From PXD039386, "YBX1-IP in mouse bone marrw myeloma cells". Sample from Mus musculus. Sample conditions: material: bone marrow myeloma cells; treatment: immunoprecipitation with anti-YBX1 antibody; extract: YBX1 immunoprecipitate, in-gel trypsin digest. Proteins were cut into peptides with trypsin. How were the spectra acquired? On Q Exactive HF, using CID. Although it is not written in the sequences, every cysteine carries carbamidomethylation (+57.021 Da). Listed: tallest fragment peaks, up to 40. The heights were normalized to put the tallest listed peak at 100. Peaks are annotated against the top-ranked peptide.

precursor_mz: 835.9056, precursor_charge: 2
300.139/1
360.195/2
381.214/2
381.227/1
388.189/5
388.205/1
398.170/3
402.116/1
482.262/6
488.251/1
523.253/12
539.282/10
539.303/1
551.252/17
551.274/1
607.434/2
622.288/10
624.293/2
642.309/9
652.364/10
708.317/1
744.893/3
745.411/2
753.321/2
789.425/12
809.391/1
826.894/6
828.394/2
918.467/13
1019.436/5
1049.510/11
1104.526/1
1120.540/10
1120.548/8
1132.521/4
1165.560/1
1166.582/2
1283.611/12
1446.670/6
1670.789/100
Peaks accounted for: 381.214 y3; 482.262 y4; 539.282 y5; 652.364 y6; 789.425 y7; 918.467 y8; 1049.510 y9; 1120.548 y10; 1283.611 y11; 642.309 y11^2+; 1446.670 y12; 388.189 b3; 551.252 b4; 622.288 b5; 753.321 b6; 1019.436 b8; 1132.521 b9; 360.195 a3; 523.253 a4; 1104.526 a9; 826.894 p-18^2+; 1670.789 p; 398.170 int(YYA)
Putative peptide: (pyro)-QLYYAMEHLGTSFK [99%]
Share of listed intensity explained: 88% | Bond coverage: 10 of 13 | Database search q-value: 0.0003 | Observed mass: 1669.797 Da | Residues whose order the peaks leave open: Q1-L2, S12-K14